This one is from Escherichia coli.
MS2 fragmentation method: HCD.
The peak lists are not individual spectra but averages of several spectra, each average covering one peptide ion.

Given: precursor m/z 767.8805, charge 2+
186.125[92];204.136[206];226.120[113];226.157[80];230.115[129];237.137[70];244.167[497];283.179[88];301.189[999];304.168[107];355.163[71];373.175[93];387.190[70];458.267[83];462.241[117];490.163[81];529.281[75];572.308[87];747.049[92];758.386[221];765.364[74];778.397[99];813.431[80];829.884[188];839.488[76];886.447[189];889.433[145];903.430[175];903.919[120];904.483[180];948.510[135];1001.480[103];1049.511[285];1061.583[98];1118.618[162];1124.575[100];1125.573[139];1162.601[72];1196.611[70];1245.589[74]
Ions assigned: 244.17 y2 +PK, 572.31 y5 +DNV, 758.39 y6 +W, 886.45 y7 +Q, 1049.51 y8 +Y, 1162.60 y9 +L, 373.18 b4, 226.16 y2-H2O, 355.16 b4-H2O, 387.19 GTDL internal
Peptide matches:
1. VGTDLYQWDNVPK [almost certain]
PTMs: none; Molecular formula: C70H103N17O22; Explained intensity: 28%; Residues the ladder does not order: V1-D4, D9-V11, P12-K13